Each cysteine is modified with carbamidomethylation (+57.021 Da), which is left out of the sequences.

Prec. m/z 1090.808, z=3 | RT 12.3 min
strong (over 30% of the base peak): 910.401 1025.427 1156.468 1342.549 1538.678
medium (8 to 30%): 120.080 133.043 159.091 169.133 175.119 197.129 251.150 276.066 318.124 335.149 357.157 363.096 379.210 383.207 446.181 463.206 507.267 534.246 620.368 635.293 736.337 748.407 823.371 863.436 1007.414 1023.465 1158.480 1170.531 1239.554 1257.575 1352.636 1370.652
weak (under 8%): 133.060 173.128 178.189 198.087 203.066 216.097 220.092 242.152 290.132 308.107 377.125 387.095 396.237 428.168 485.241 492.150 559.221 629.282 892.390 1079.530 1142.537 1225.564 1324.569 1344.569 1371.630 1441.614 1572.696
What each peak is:
* 175.119 = y1
* 335.149 = y2
* 463.206 = y3
* 534.246 = y4
* 635.293 = y5
* 736.337 = y6
* 823.371 = y7
* 910.401 = y8
* 1025.427 = y9
* 1156.468 = y10
* 1342.549 = y11
* 1441.614 = y12
* 1538.678 = y13
* 1007.414 = y17++
* 251.150 = b2
* 379.210 = b3
* 507.267 = b4
* 748.407 = b6
* 863.436 = b7
* 1023.465 = b8
* 1170.531 = b9
* 1257.575 = b10
* 629.282 = b10++
* 1370.652 = b11
* 1572.696 = b13
* 318.124 = y2-NH3
* 446.181 = y3-NH3
* 892.390 = y8-H2O
* 1239.554 = b10-H2O
* 1352.636 = b11-H2O
* 1142.537 = a9
* 169.133 = int PV-CO
* 197.129 = int PV
* 203.066 = int SD
* 276.066 = int DC
* 290.132 = int STT
* 308.107 = int CF
* 357.157 = int CPV
* 363.096 = int SDC
* 383.207 = int PVW
* 120.080 = immonium F
* 133.043 = immonium C(cam)
* 159.091 = immonium W
Potential peptides:
- LHQQLQDCFSISDCPVWMDSSTTAQCR (prob. 0.99)
PTMs: only the fixed ones; Elemental formula: C135H208N40O47S4; Calculated monoisotopic mass: 3269.3998 Da; Explained intensity: 88%; Bond coverage: 23 of 26; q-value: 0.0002; Order not shown by the fragments: L1-H2, L5-Q6, S12-D13

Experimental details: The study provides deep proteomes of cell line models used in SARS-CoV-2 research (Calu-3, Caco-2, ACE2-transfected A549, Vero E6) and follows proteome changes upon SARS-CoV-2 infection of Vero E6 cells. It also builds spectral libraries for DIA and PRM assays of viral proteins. Digested with trypsin. The mass spectrometer was Orbitrap Fusion Lumos.